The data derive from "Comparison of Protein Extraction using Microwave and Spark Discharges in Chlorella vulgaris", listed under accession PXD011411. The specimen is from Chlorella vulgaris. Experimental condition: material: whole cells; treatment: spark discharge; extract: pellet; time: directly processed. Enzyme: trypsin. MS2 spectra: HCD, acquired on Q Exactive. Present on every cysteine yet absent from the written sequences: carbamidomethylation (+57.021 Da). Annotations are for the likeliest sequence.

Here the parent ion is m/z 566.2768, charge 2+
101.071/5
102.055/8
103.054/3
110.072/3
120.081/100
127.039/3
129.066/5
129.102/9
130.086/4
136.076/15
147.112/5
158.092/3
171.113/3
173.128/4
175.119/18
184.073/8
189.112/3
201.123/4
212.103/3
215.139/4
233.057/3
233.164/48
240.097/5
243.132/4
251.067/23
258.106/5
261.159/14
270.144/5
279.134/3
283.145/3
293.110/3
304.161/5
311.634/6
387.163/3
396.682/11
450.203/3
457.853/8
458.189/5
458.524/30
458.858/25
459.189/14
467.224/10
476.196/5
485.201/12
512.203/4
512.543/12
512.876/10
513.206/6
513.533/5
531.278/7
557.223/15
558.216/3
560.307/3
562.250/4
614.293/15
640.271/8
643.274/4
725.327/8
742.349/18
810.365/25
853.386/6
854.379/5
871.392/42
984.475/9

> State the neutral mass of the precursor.
The expression (m/z − 1.00728) × 2 evaluates to 1130.539 Da.

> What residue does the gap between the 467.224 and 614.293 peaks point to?
The residue matching the gap of 147.069 is phenylalanine (F), residue mass 147.068.

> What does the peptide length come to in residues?
Peptide length = 8 residues.

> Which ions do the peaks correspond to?
| m/z | ion |
|---|---|
| 175.119 | y1 +R |
| 304.161 | y2 +E |
| 467.224 | y3 +Y |
| 614.293 | y4 +F |
| 742.349 | y5 +Q |
| 871.392 | y6 +E |
| 984.475 | y7 +L |
| 261.159 | b2 +FL |
| 158.092 | y1-NH3 |
| 725.327 | y5-NH3 |
| 853.386 | y6-H2O |
| 233.164 | a2 |
| 215.139 | internal LE-CO |
| 240.097 | internal EQ-H2O |
| 243.132 | internal LE |
| 258.106 | internal EQ |
| 293.110 | internal YE |
| 101.071 | imm Q |
| 102.055 | imm E |
| 120.081 | imm F |
| 136.076 | imm Y |

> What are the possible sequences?
FLEQFYER - near certain

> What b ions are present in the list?
b2.